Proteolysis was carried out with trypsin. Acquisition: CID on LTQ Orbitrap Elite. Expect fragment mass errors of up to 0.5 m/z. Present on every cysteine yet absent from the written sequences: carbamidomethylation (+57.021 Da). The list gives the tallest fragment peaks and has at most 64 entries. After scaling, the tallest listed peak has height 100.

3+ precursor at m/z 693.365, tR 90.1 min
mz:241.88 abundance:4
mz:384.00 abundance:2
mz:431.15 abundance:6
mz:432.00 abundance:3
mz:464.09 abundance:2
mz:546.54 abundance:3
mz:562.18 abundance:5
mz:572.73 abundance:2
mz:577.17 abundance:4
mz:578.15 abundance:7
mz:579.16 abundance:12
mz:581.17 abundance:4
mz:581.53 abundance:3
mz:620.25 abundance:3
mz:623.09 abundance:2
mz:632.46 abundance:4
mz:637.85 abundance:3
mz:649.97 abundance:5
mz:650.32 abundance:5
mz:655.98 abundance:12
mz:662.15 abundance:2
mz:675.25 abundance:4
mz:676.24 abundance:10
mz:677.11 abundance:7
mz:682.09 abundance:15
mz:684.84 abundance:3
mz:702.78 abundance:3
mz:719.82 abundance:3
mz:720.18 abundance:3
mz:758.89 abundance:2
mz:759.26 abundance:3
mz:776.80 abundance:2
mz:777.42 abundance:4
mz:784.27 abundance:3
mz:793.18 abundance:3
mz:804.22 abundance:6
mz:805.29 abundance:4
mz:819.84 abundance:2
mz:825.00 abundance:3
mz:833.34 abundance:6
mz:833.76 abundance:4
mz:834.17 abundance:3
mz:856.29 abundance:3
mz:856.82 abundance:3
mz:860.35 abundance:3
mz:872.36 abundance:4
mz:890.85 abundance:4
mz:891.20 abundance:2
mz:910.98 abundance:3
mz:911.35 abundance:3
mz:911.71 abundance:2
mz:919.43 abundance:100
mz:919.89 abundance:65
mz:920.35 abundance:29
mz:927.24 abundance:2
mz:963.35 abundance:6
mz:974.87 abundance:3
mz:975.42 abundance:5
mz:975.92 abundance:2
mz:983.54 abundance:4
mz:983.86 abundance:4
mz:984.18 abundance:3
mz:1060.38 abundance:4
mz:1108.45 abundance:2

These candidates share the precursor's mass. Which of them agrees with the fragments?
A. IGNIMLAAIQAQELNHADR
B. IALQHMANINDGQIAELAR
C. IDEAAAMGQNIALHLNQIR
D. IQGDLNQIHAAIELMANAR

D

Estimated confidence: 99%
What each peak is:
431.15 → y4
562.18 → y5
581.17 → b11(2+)
637.85 → b12(2+)
675.25 → y6
758.89 → b14(2+)
804.22 → y7
805.29 → y7 13C
919.43 → y17(2+)